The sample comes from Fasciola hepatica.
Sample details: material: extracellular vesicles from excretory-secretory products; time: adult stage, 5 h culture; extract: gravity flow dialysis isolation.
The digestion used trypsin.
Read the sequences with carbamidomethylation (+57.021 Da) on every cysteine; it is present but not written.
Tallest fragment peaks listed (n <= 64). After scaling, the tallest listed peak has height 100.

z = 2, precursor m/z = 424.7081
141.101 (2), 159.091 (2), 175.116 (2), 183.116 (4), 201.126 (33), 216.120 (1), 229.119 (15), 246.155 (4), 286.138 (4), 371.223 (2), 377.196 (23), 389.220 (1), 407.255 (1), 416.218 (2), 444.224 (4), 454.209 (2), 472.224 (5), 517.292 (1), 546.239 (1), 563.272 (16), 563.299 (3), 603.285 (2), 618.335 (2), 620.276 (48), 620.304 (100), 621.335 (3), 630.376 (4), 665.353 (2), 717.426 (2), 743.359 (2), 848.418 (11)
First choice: DLGWMAR - high
Chemical formula: C37H57N11O10S; Theoretical neutral mass: 847.4011 Da; Precursor mass error: +0.7 ppm; Cleavages seen: 5 of 6; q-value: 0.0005; Species: Fasciola hepatica; Stretches of unproven order: D1-L2
Matched peaks: 159.091 = W immonium, 175.116 = y1, 201.126 = a2, 229.119 = b2, 246.155 = y2, 286.138 = b3, 377.196 = y3, 444.224 = a4, 454.209 = b4-H2O, 472.224 = b4, 546.239 = y4-NH3, 563.272 = y4, 620.304 = y5